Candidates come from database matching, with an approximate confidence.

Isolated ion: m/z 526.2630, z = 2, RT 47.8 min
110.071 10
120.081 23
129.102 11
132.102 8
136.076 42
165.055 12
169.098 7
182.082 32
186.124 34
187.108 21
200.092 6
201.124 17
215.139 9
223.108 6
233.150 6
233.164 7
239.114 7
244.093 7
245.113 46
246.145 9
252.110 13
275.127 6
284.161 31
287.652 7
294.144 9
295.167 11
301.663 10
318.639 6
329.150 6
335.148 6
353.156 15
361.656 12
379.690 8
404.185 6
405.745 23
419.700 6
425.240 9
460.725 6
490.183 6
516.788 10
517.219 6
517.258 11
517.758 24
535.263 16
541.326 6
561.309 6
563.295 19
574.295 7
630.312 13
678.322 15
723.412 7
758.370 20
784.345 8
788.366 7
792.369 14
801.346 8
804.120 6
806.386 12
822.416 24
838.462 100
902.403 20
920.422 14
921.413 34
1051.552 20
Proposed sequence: NHTPLDQNI
Confidence: very high, 99%
Monoisotopic mass: 1050.5094 Da | Explained intensity: 15% | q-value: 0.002 | Neutral mass: 1050.511 Da
Marked peaks:
110.071  imm. H
132.102  y1
246.145  y2
252.110  b2
335.148  b3-18
353.156  b3
460.725  y8-17^2+
517.258  precursor-18^2+
563.295  b5
678.322  b6
788.366  b7-18
806.386  b7
920.422  b8

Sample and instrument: The sample was prepared from Homo sapiens. The sample: material: primary tumor tissue (colon); clinical group: colorectal adenocarcinoma; extract: HLA class I peptides (W6/32 immunoprecipitation). Undigested sample; no protease applied. Mass spectrometer used: Orbitrap Ascend.